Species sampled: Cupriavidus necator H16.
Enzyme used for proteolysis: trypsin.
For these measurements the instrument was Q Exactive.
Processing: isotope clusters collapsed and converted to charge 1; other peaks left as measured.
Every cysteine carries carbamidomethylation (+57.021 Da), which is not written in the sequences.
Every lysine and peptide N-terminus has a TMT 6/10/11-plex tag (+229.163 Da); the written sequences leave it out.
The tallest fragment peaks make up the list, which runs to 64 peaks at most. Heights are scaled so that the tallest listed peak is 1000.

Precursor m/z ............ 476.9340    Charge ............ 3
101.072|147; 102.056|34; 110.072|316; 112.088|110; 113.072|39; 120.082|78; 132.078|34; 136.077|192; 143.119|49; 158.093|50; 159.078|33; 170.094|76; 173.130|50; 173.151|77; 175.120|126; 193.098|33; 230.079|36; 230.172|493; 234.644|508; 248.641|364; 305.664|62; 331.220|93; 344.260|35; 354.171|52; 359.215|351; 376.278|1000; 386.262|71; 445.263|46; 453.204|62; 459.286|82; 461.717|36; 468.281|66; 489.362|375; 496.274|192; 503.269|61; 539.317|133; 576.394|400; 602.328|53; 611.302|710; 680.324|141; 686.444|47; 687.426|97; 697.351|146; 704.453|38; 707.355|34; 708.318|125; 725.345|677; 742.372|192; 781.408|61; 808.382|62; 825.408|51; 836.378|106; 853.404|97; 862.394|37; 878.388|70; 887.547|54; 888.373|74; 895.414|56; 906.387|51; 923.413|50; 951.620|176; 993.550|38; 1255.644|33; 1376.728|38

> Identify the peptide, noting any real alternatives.
1. EHDNQSIK (99%)

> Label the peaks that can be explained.
101.07 Q immonium, 102.06 E immonium, 110.07 H immonium, 230.08 int DN, 230.17 cleaved tag, 248.64 b2++, 331.22 a1, 354.17 b4-H2O++, 359.22 b1, 376.28 y1, 461.72 b6-H2O++, 468.28 a2, 489.36 y2, 496.27 b2, 576.39 y3, 611.30 b3, 686.44 y4-H2O, 687.43 y4-NH3, 697.35 a4, 704.45 y4, 708.32 b4-NH3, 725.35 b4, 825.41 a5, 836.38 b5-NH3, 853.40 b5, 923.41 b6-NH3

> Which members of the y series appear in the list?
y1, y2, y3 and y4.

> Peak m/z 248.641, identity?
The peak at m/z 248.641 belongs to b2++, i.e. the first 2 residues (EH), charge 2+.

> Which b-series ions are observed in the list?
b1, b2, b3, b4 and b5.

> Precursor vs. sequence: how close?
The calculated m/z equals 476.9331; accordingly, the error equals +1.9 ppm.